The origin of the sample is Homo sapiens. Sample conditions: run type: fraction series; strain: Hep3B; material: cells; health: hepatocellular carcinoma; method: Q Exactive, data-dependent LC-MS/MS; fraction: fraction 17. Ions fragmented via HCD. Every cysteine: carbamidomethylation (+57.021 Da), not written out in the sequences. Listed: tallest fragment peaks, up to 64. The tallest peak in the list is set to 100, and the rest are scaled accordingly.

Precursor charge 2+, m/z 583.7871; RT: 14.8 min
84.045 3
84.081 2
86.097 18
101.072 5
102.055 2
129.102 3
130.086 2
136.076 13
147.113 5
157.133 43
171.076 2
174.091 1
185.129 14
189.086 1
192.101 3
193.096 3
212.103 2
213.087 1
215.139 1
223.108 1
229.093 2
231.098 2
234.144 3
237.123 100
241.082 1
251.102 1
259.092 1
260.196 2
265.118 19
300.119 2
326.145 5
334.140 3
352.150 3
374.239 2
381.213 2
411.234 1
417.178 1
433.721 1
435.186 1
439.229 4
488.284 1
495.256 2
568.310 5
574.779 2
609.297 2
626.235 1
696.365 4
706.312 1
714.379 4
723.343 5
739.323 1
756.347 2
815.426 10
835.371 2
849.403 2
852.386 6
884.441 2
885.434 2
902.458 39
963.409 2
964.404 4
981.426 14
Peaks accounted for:
- a2, 237.123
- y8, 902.458
- b2, 265.118
- imm(L/I), 86.097
- imm(Y), 136.076
- y7, 815.426
- y5-NH3, 568.310
- int(PNN), 326.145
- y1, 147.113
- int(PNNL), 439.229
- y6, 714.379
- y6-H2O, 696.365
- b3, 352.150
- y1-H2O, 129.102
- b3-H2O, 334.140
- imm(E-H2O), 84.045
- y8-NH3, 885.434
- imm(E), 102.055
- int(PN), 212.103
- y8-H2O, 884.441
- y2, 260.196
- int(ST-H2O), 171.076
- y3, 374.239
- imm(K-NH3), 84.081
- int(NN), 229.093
- int(TE), 231.098
- prec-H2O 2+, 574.779
- y1-NH3, 130.086
- y4, 488.284
- int(ST), 189.086
- int(YS), 251.102
- int(YS-CO), 223.108
- b4-H2O, 435.186
- int(TE-H2O), 213.087
Best candidate: TYSTEPNNLK
Confidence in the match: firm, 99%
Modified residues: none
Molecular formula: C50H79N13O19
Share of listed intensity explained: 67%
Bonds covered: 7 of 9
Source protein: Large ribosomal subunit protein eL28 (RPL28, P46779)
Location: 24-33
Protein's organism: Homo sapiens
Neutral mass: 1165.560 Da